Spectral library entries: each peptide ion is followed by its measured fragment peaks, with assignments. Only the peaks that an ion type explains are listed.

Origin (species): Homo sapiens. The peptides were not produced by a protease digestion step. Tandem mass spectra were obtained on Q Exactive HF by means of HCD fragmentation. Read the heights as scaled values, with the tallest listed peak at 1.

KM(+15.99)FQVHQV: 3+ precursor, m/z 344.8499
mz 72.082 | int 0.55 | annotation imm(V)
mz 84.045 | int 0.53 | annotation imm(Q-NH3)
mz 84.082 | int 0.27 | annotation imm(K-NH3)
mz 101.072 | int 0.23 | annotation imm(Q)
mz 101.108 | int 0.03 | annotation a_1
mz 110.072 | int 0.30 | annotation imm(H)
mz 118.087 | int 0.06 | annotation y_1
mz 120.081 | int 1.00 | annotation imm(F)
mz 130.060 | int 0.03 | annotation b_2-NH3^2
mz 138.573 | int 0.02 | annotation b_2^2
mz 212.140 | int 0.24 | annotation b_2-CH4SO
mz 228.135 | int 0.06 | annotation y_2-H2O
mz 229.119 | int 0.06 | annotation y_2-NH3
mz 246.145 | int 0.04 | annotation y_2
mz 258.128 | int 0.02 | annotation b_2-H2O
mz 259.112 | int 0.05 | annotation b_2-NH3
mz 276.138 | int 0.17 | annotation b_2
mz 359.208 | int 0.04 | annotation b_3-CH4SO
mz 365.195 | int 0.08 | annotation y_3-H2O
mz 366.176 | int 0.03 | annotation y_3-NH3
mz 383.205 | int 0.09 | annotation y_3
mz 394.201 | int 0.05 | annotation b_6^2
mz 423.207 | int 0.06 | annotation b_3
mz 465.248 | int 0.03 | annotation y_4-NH3
mz 482.274 | int 0.04 | annotation y_4
mz 593.306 | int 0.05 | annotation y_5-NH3
mz 650.336 | int 0.02 | annotation b_5
Conf.: firm

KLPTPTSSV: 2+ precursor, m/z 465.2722
mz 70.066 | int 0.48 | annotation imm(P)
mz 72.082 | int 0.97 | annotation imm(V)
mz 74.061 | int 0.06 | annotation imm(T)
mz 84.082 | int 0.54 | annotation imm(K-NH3)
mz 86.097 | int 0.74 | annotation imm(L/I)
mz 101.108 | int 0.04 | annotation a_1
mz 118.087 | int 1.00 | annotation y_1
mz 147.077 | int 0.08 | annotation int. SS-CO
mz 157.062 | int 0.03 | annotation int. SS-H2O
mz 171.113 | int 0.16 | annotation int. PT-CO
mz 175.072 | int 0.22 | annotation int. SS
mz 181.098 | int 0.09 | annotation int. PT-H2O
mz 187.109 | int 0.13 | annotation y_2-H2O
mz 199.109 | int 0.33 | annotation int. PT
mz 205.119 | int 0.75 | annotation y_2
mz 224.177 | int 0.09 | annotation b_2-H2O
mz 225.160 | int 0.03 | annotation b_2-NH3
mz 242.187 | int 0.23 | annotation b_2
mz 260.169 | int 0.03 | annotation b_5-H2O^2
mz 268.130 | int 0.12 | annotation int. PTS-H2O
mz 269.175 | int 0.03 | annotation b_5^2
mz 274.141 | int 0.05 | annotation y_3-H2O
mz 286.141 | int 0.09 | annotation int. PTS
mz 292.151 | int 0.08 | annotation y_3
mz 310.694 | int 0.05 | annotation b_6-H2O^2
mz 312.193 | int 0.04 | annotation int. LPT
mz 319.698 | int 0.07 | annotation b_6^2
mz 322.215 | int 0.03 | annotation b_3-NH3
mz 339.241 | int 0.03 | annotation b_3
mz 354.208 | int 0.05 | annotation b_7-H2O^2
mz 373.173 | int 0.05 | annotation int. PTSS
mz 397.210 | int 0.12 | annotation int. PTPT
mz 397.726 | int 0.04 | annotation b_8-H2O^2
mz 412.294 | int 0.04 | annotation a_4
mz 422.277 | int 0.11 | annotation b_4-H2O
mz 423.260 | int 0.08 | annotation b_4-NH3
mz 440.289 | int 0.21 | annotation b_4
mz 472.243 | int 0.03 | annotation y_5-H2O
mz 484.242 | int 0.08 | annotation int. PTPTS
mz 490.253 | int 0.32 | annotation y_5
mz 571.274 | int 0.07 | annotation int. PTPTSS
mz 591.301 | int 0.05 | annotation y_6
mz 620.380 | int 0.05 | annotation b_6-H2O
mz 638.390 | int 0.08 | annotation b_6
mz 688.354 | int 0.05 | annotation y_7
mz 697.429 | int 0.04 | annotation a_7
mz 707.412 | int 0.12 | annotation b_7-H2O
mz 725.422 | int 0.08 | annotation b_7
mz 784.462 | int 0.03 | annotation a_8
mz 794.443 | int 0.08 | annotation b_8-H2O
mz 812.455 | int 0.09 | annotation b_8
Conf.: firm

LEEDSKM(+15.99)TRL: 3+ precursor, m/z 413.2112
mz 86.097 | int 1.00 | annotation imm(L/I)
mz 88.040 | int 0.02 | annotation imm(D)
mz 102.056 | int 0.14 | annotation imm(E)
mz 132.102 | int 0.04 | annotation y_1
mz 215.140 | int 0.27 | annotation a_2
mz 243.135 | int 0.10 | annotation b_2
mz 288.204 | int 0.02 | annotation y_2
mz 332.695 | int 0.04 | annotation y_5^2
mz 344.212 | int 0.12 | annotation y_6-CH4SO^2
mz 356.110 | int 0.04 | annotation int. EED-H2O
mz 374.121 | int 0.02 | annotation int. EED
mz 376.211 | int 0.21 | annotation y_6^2
mz 377.185 | int 0.02 | annotation int. KM(+15.99)T
mz 389.252 | int 0.07 | annotation y_3
mz 401.726 | int 0.05 | annotation y_7-CH4SO^2
mz 433.727 | int 0.07 | annotation y_7^2
mz 466.248 | int 0.08 | annotation y_8-CH4SO^2
mz 472.290 | int 0.12 | annotation y_4-CH4SO
mz 489.243 | int 0.17 | annotation y_8-H2O^2
mz 498.248 | int 0.11 | annotation y_8^2
mz 530.770 | int 0.12 | annotation y_9-CH4SO^2
mz 536.289 | int 0.12 | annotation y_4
mz 544.759 | int 0.02 | annotation b_9-H2O^2
mz 553.763 | int 0.18 | annotation b_9^2
mz 562.769 | int 0.18 | annotation y_9^2
mz 664.386 | int 0.02 | annotation y_5
mz 687.417 | int 0.04 | annotation y_6-CH4SO
mz 751.415 | int 0.04 | annotation y_6
mz 802.442 | int 0.02 | annotation y_7-CH4SO
mz 866.440 | int 0.03 | annotation y_7
Conf.: firm

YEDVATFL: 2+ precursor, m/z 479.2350
mz 72.082 | int 0.13 | annotation imm(V)
mz 74.061 | int 0.05 | annotation imm(T)
mz 84.045 | int 0.02 | annotation imm(E-H2O)
mz 86.097 | int 0.71 | annotation imm(L/I)
mz 102.056 | int 0.03 | annotation imm(E)
mz 120.081 | int 1.00 | annotation imm(F)
mz 132.102 | int 0.59 | annotation y_1
mz 136.076 | int 0.19 | annotation imm(Y)
mz 155.082 | int 0.03 | annotation int. AT-H2O
mz 171.113 | int 0.03 | annotation int. VA
mz 173.093 | int 0.02 | annotation int. AT
mz 187.108 | int 0.04 | annotation int. DV-CO
mz 215.103 | int 0.06 | annotation int. DV
mz 221.129 | int 0.06 | annotation int. TF-CO
mz 249.124 | int 0.03 | annotation int. TF
mz 254.150 | int 0.04 | annotation int. VAT-H2O
mz 265.119 | int 0.06 | annotation a_2
mz 272.161 | int 0.02 | annotation int. VAT
mz 279.171 | int 0.13 | annotation y_2
mz 286.140 | int 0.02 | annotation int. DVA
mz 293.114 | int 0.10 | annotation b_2
mz 387.187 | int 0.02 | annotation int. DVAT
mz 408.142 | int 0.16 | annotation b_3
mz 415.184 | int 0.02 | annotation int. EDVA
mz 507.210 | int 0.03 | annotation b_4
mz 578.245 | int 0.02 | annotation b_5
mz 661.284 | int 0.03 | annotation b_6-H2O
Conf.: firm

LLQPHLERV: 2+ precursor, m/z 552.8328
mz 84.045 | int 0.25 | annotation imm(E-H2O)
mz 86.097 | int 0.72 | annotation imm(L/I)
mz 101.072 | int 0.68 | annotation imm(Q)
mz 102.056 | int 0.07 | annotation imm(E)
mz 110.072 | int 0.15 | annotation imm(H)
mz 112.088 | int 0.04 | annotation imm(R-NH3)
mz 118.087 | int 0.03 | annotation y_1
mz 199.181 | int 0.50 | annotation a_2
mz 207.125 | int 0.03 | annotation int. PH-CO
mz 215.140 | int 0.02 | annotation int. LE-CO
mz 225.124 | int 0.03 | annotation int. LE-H2O
mz 226.119 | int 0.02 | annotation int. QP
mz 227.176 | int 0.25 | annotation b_2
mz 235.120 | int 0.09 | annotation int. PH
mz 242.151 | int 0.11 | annotation int. LQ
mz 243.135 | int 0.04 | annotation int. LE
mz 257.161 | int 0.03 | annotation y_2-NH3
mz 274.188 | int 0.08 | annotation y_2
mz 327.191 | int 0.21 | annotation y_5^2
mz 355.235 | int 0.07 | annotation b_3
mz 375.718 | int 0.29 | annotation y_6^2
mz 403.231 | int 0.07 | annotation y_3
mz 430.742 | int 0.23 | annotation y_7-H2O^2
mz 431.235 | int 0.34 | annotation y_7-NH3^2
mz 496.288 | int 0.04 | annotation y_8^2
mz 498.305 | int 0.04 | annotation y_4-H2O
mz 516.316 | int 0.09 | annotation y_4
mz 653.375 | int 0.12 | annotation y_5
mz 733.406 | int 0.05 | annotation y_6-NH3
mz 750.428 | int 1.00 | annotation y_6
mz 860.475 | int 0.02 | annotation y_7-H2O
mz 861.461 | int 0.07 | annotation y_7-NH3
mz 878.488 | int 0.12 | annotation y_7
Conf.: firm